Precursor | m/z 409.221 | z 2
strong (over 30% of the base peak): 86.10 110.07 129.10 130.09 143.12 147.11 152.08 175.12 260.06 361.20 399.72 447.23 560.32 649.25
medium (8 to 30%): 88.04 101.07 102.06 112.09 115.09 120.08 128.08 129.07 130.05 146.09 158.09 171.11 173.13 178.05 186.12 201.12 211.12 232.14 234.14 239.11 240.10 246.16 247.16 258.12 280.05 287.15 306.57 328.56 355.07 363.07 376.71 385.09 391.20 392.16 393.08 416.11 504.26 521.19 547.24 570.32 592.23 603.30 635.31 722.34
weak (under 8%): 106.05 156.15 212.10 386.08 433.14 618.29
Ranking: {"QQLSNAR via the M+1 peak": "confident, 98%"}
Chemical formula: C32H57N13O12 | Monoisotopic mass: 815.4250 Da | Intensity explained: 26% | Backbone bonds with an ion: 4 of 6 | Measured neutral mass: 816.427 Da (M+1 peak) | Stretches of unproven order: S4-N5
Matched peaks:
86.10	imm L/I
101.07	a1
112.09	imm R-NH3
158.09	y1-NH3
175.12	y1
239.11	b2-H2O
240.10	b2-NH3
246.16	y2
399.72	precursor-H2O++
447.23	y4
560.32	y5

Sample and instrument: The enzyme used for digestion was trypsin. Precursors were fragmented using HCD; instrument: Orbitrap Exploris 240.